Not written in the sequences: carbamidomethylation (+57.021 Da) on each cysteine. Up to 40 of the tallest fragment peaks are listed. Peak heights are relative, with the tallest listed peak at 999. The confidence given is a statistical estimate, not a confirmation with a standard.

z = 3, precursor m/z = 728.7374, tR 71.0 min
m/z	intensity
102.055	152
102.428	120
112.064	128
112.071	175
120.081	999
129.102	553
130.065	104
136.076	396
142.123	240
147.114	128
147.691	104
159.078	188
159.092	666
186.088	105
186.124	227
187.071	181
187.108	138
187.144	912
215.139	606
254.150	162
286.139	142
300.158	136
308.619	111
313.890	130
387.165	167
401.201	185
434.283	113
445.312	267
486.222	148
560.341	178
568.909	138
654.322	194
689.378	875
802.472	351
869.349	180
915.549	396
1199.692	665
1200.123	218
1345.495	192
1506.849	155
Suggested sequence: ITGEVAEWVANVLIEDGKLK (confidence 0.90)
Mods: none
Calculated monoisotopic mass: 2183.1838 Da
Mass error: +3.0 ppm
Intensity explained: 62%
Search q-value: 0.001
Protein: C_GCAxxG_C_C family protein (TPE_0928, S6A892)
Residues: 134-153
Residues the ladder does not order: I1-T2, G3-E4, V5-V9, A10-V12, G17-L19
Ion assignments:
a2: 187.144
y6: 689.378
immonium W: 159.092
y11: 1199.692
b2: 215.139
y1-H2O: 129.102
y8: 915.549
y7: 802.472
y4: 445.312
internal GK: 186.124
b4: 401.201
internal GE: 187.071
y5: 560.341
internal AEW: 387.165
b3-H2O: 254.150
immonium E: 102.055
internal GEV: 286.139
y1: 147.114
internal AN: 186.088

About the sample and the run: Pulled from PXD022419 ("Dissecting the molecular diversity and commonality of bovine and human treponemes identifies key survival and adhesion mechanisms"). Sample details: organism: Treponema pedis; material: cell pellet. The proteins had been digested by trypsin. What were the spectra measured on? Q Exactive.